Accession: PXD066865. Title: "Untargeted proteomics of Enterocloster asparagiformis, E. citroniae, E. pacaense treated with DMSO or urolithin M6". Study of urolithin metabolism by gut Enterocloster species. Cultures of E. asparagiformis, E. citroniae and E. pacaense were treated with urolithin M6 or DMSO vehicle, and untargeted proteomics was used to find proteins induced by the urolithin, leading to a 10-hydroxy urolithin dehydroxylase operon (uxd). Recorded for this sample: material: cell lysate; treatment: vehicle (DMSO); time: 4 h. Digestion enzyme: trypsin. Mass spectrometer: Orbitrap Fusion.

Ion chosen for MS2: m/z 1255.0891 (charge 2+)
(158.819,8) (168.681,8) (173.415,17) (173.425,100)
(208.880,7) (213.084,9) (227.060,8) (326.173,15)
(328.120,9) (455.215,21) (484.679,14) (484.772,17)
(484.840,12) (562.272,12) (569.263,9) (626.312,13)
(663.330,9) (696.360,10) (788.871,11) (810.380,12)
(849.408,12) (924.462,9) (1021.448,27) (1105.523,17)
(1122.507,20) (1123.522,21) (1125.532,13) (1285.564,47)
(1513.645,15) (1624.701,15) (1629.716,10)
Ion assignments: {"663.330": "y7", "849.408": "y8 +W", "1021.448": "y10 +GD", "1122.507": "y11 +T", "1285.564": "y12 +Y", "626.312": "b6", "1125.532": "b10", "1624.701": "y15-NH3", "455.215": "PDIE internal"}
Proposed peptides:
* SVNPDIEIQEVYTGDWTDTAGAK - high, 90%
Mods: none; Residues the ladder does not order: S1-I6, E7-E10, G14-D15, T17-K23